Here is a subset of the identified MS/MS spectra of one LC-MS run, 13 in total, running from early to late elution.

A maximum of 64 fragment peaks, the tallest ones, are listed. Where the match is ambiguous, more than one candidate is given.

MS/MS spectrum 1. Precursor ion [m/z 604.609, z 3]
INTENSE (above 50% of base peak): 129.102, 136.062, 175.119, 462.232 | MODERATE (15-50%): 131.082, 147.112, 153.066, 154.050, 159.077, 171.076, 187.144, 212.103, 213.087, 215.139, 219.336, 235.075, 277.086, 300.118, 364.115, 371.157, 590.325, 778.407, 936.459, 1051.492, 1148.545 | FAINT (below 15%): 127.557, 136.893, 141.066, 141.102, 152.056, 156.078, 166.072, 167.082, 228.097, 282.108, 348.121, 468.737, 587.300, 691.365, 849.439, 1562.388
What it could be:
1. ASASM[Oxidation]EAPDSASTKASER 0.99
Backbone bonds with an ion: 10 of 17
Ion assignments:
175.119,y1
462.232,y4
590.325,y5
691.365,y6
778.407,y7
849.439,y8
936.459,y9
468.737,y9^2
1051.492,y10
1148.545,y11
159.077,b2
141.066,b2-18
212.103,b3-18
131.082,a2
213.087,int PD
235.075,int SM[Oxidation]
277.086,int M[Oxidation]E
282.108,int PDS-18
300.118,int PDS
348.121,int M[Oxidation]EA
364.115,int SM[Oxidation]E
371.157,int APDS

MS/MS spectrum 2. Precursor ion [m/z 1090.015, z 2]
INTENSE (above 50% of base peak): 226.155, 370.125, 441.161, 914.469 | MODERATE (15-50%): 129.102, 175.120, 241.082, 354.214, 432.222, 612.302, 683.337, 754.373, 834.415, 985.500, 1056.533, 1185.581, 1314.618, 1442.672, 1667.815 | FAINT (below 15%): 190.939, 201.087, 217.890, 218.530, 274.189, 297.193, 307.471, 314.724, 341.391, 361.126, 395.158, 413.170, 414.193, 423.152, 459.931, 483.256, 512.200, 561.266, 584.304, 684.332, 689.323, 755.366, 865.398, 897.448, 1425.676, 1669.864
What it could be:
1. [Gln->pyro-Glu]-QEEAAPKQEEAAPKQEQER 0.99
Backbone bonds with an ion: 14 of 18
Ion assignments:
175.120,y1
432.222,y3
561.266,y4
689.323,y5
914.469,y7
985.500,y8
1056.533,y9
1185.581,y10
1314.618,y11
1442.672,y12
1667.815,y14
834.415,y14^2
241.082,b2
370.125,b3
441.161,b4
512.200,b5
865.398,b8
897.448,y7-17
1425.676,y12-17
423.152,b4-18
201.087,int EA
226.155,int PK
297.193,int APK
354.214,int PKQ
483.256,int PKQE
612.302,int PKQEE
683.337,int PKQEEA

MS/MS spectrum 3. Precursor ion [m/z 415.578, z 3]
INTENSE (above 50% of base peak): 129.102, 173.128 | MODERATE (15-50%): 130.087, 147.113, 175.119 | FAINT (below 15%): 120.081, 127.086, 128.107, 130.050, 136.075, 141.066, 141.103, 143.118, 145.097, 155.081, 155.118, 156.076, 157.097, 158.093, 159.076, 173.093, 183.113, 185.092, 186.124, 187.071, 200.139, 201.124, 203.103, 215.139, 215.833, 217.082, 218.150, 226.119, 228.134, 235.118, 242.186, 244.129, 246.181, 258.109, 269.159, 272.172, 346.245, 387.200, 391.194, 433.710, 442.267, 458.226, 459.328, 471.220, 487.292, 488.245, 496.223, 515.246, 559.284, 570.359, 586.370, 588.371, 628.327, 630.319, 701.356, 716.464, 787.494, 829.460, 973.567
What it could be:
1. ATVGEAKELKAK 0.99
Backbone bonds with an ion: 9 of 11
Ion assignments:
147.113,y1
218.150,y2
346.245,y3
459.328,y4
588.371,y5
716.464,y6
787.494,y7
973.567,y9
487.292,y9^2
173.093,b2
458.226,b5
129.102,y1-18
130.087,y1-17
200.139,y2-18
201.124,y2-17
570.359,y5-18
155.081,b2-18
145.097,a2
258.109,int GEA
442.267,int AKEL

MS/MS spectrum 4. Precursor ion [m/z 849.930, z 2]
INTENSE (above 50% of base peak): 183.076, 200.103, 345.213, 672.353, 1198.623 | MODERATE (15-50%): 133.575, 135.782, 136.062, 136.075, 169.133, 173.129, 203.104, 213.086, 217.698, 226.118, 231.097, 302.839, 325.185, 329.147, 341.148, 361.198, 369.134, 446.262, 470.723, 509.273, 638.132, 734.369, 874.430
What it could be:
1. AQETAPVQTTPETPTK 0.90
Backbone bonds with an ion: 6 of 15
Ion assignments:
345.213,y3
446.262,y4
672.353,y6
1198.623,y11
200.103,b2
329.147,b3
183.076,b2-17
203.104,int TT
213.086,int ET-18
231.097,int ET
325.185,int PVQ

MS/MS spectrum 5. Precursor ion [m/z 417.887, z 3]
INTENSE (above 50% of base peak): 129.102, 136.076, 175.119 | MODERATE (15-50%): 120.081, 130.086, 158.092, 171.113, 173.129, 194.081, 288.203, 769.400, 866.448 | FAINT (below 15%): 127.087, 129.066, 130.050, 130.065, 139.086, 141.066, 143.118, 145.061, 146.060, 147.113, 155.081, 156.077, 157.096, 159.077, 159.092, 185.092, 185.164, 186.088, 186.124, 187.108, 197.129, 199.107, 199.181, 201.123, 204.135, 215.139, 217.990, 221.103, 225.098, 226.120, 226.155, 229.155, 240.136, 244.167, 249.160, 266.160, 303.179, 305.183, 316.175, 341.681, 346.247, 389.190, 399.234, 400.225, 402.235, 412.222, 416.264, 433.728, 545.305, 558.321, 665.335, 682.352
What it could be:
1. LGAGSPSHELGAR 0.99
Backbone bonds with an ion: 8 of 12
Ion assignments:
175.119,y1
303.179,y3
416.264,y4
545.305,y5
682.352,y6
341.681,y6^2
769.400,y7
866.448,y8
433.728,y8^2
171.113,b2
158.092,y1-17
399.234,y4-17
665.335,y6-17
143.118,a2
186.088,int GAG

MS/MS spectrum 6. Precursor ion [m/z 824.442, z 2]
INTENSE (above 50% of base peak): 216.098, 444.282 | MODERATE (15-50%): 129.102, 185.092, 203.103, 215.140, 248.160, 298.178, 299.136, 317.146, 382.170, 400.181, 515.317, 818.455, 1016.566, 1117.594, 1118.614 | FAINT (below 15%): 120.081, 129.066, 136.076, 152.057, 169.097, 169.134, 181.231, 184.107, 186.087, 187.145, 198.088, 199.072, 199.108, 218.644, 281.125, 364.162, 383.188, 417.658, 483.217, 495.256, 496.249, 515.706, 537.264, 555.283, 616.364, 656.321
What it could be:
1. TNTTITPTTTTAPVTK 0.99
Backbone bonds with an ion: 9 of 15
Ion assignments:
248.160,y2
444.282,y4
515.317,y5
616.364,y6
818.455,y8
1016.566,y10
1117.594,y11
216.098,b2
317.146,b3
129.102,y1-18
198.088,b2-18
199.072,b2-17
299.136,b3-18
400.181,b4-18
169.097,int AP
185.092,int TT-18
187.145,int TI-28
199.108,int TP
203.103,int TT
215.140,int TI
298.178,int PVT

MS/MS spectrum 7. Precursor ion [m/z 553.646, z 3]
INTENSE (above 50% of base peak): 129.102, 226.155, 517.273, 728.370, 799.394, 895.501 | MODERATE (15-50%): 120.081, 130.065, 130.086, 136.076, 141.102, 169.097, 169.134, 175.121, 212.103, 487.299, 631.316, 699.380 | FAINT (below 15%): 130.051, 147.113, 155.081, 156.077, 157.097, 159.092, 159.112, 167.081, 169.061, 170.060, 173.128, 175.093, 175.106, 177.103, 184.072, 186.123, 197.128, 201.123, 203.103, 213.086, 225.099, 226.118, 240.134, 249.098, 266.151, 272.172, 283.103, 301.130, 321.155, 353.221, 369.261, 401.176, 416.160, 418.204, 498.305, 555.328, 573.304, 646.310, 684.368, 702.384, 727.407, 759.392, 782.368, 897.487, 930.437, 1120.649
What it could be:
1. TTPAPAPKPVPDLAQR 0.90
Backbone bonds with an ion: 6 of 15
Ion assignments:
175.121,y1
487.299,y4
699.380,y6
895.501,y8
1120.649,y10
203.103,b2
175.106,a2

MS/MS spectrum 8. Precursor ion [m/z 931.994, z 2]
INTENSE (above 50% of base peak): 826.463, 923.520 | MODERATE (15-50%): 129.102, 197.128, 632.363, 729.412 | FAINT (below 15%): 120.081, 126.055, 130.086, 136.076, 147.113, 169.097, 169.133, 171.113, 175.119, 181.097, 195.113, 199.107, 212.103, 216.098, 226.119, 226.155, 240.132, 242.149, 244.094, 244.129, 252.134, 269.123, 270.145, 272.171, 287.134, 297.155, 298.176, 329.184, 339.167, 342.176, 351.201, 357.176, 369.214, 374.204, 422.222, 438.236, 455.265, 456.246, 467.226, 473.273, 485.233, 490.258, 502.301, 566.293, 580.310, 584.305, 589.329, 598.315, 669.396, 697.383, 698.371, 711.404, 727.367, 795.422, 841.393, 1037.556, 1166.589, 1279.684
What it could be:
1. VPTASQIENPPPPLSSTK 0.99
Backbone bonds with an ion: 13 of 17
Ion assignments:
147.113,y1
422.222,y4
632.363,y6
729.412,y7
826.463,y8
923.520,y9
1037.556,y10
1166.589,y11
1279.684,y12
197.128,b2
298.176,b3
369.214,b4
456.246,b5
584.305,b6
697.383,b7
129.102,y1-18
130.086,y1-17
711.404,y7-18
351.201,b4-18
438.236,b5-18
566.293,b6-18
169.133,a2
171.113,int PT-28
181.097,int PT-18
195.113,int PP
199.107,int PT
212.103,int NP
216.098,int SQ
244.094,int EN
252.134,int PTA-18
269.123,int ASQ-18
270.145,int PTA
287.134,int ASQ
485.233,int QIEN
502.301,int PPPPL
598.315,int PTASQI
Likely co-fragmented peptide: AAVDSGFADNSLQVGQTGK (2+), giving b3 242.149, b4 357.176, y5 490.258, y6 589.329

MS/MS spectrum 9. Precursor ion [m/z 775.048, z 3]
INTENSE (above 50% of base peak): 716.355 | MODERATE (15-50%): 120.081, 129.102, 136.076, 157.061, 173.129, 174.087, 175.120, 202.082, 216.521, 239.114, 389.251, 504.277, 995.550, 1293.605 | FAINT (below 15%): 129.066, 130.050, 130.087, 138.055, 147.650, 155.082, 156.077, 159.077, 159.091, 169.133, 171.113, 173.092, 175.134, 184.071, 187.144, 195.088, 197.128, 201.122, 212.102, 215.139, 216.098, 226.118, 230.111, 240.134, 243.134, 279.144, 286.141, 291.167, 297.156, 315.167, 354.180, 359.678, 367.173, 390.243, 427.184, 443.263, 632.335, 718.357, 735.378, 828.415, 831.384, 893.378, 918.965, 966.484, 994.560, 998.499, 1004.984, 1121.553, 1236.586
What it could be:
1. NSLGDGVEQTHRVVDPDDLTR 0.90
Backbone bonds with an ion: 8 of 20
Ion assignments:
175.120,y1
389.251,y3
504.277,y4
716.355,y6
831.384,y7
918.965,y16^2
1004.984,y18^2
202.082,b2
315.167,b3
184.071,b2-18
297.156,b3-18
354.180,b4-18
174.087,a2
286.141,int LGD
367.173,int QTH
427.184,int VDPD

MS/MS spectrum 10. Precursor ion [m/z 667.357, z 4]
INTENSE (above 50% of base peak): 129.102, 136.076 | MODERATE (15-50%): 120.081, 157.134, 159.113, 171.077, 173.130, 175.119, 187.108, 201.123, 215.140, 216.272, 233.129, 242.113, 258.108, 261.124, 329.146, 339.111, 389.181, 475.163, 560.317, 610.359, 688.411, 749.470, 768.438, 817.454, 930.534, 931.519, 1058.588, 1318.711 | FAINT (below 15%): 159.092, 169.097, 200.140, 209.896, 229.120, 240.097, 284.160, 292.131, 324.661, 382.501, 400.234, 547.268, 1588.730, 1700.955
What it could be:
1. VSSTALTTKVESGSPYQLEKSQVAR 0.90
Backbone bonds with an ion: 8 of 24
Ion assignments:
175.119,y1
560.317,y5
688.411,y6
817.454,y7
930.534,y8
1058.588,y9
1318.711,y11
187.108,b2
169.097,b2-18
159.113,a2
242.113,int GSP
329.146,int SGSP
389.181,int PYQ
136.076,imm(Y)

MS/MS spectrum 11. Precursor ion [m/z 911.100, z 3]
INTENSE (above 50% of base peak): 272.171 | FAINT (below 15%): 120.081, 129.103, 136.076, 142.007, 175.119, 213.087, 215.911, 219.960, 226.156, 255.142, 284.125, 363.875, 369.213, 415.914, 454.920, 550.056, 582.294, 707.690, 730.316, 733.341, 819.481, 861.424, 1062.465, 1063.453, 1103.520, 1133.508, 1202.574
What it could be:
1. KPTYQDQQNVPDAIAGFQPDMDPR 0.90
Backbone bonds with an ion: 10 of 23
Ion assignments:
175.119,y1
272.171,y2
730.316,y6
1062.465,y9
1133.508,y10
226.156,b2
733.341,b6
861.424,b7
1103.520,b9
1202.574,b10
255.142,y2-17
213.087,int PD
284.125,int PDA
120.081,imm(F)
136.076,imm(Y)

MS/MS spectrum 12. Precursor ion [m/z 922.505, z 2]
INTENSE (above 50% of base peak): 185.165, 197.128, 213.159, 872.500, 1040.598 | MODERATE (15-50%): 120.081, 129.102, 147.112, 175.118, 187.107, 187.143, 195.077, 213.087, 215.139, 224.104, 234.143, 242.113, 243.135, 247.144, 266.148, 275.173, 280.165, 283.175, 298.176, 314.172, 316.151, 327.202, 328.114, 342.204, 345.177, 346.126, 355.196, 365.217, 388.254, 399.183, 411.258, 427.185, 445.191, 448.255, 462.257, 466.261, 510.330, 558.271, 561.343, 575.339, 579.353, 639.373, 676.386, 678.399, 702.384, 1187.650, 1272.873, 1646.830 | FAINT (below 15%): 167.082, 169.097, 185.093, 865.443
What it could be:
1. VIETDVFPAPVTLVESK 0.99
Backbone bonds with an ion: 11 of 16
Ion assignments:
147.112,y1
234.143,y2
462.257,y4
575.339,y5
676.386,y6
872.500,y8
1040.598,y10
1187.650,y11
213.159,b2
342.204,b3
558.271,b5
129.102,y1-18
345.177,y3-18
185.165,a2
266.148,int PAP
280.165,int PVT-18
298.176,int PVT
316.151,int TDV
328.114,int ETD-18
346.126,int ETD
365.217,int PAPV
411.258,int PVTL
445.191,int ETDV
466.261,int PAPVT
510.330,int PVTLV
639.373,int PVTLVE
120.081,imm(F)

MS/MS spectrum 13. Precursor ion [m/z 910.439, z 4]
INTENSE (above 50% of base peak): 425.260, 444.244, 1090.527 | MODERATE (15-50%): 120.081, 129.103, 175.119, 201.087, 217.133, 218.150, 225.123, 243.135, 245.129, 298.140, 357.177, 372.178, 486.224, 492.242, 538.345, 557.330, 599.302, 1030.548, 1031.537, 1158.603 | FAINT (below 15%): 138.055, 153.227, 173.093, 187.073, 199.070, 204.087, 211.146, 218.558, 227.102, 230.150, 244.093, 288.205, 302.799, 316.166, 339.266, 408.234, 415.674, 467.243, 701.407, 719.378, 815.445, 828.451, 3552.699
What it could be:
1. [Acetyl]-SIENLKTFDPFAEADEDTGETKQSQNYIHIR 0.90
Backbone bonds with an ion: 14 of 30
Ion assignments:
175.119,y1
288.205,y2
425.260,y3
538.345,y4
701.407,y5
815.445,y6
408.234,y6^2
1030.548,y8
1158.603,y9
243.135,b2
372.178,b3
486.224,b4
599.302,b5
828.451,b7
1090.527,b9
225.123,b2-18
173.093,int AE-28
187.073,int AD
201.087,int AE
217.133,int PF-28
230.150,int KT
244.093,int EN
245.129,int PF
316.166,int PFA
357.177,int IEN
120.081,imm(F)

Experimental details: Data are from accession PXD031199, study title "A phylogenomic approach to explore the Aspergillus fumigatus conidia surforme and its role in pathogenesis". Experimental condition: material: conidial surface peptides (trypsin shaving); medium: potato dextrose agar. Cleavage enzyme: trypsin. The experiment used Q Exactive HF as its mass spectrometer.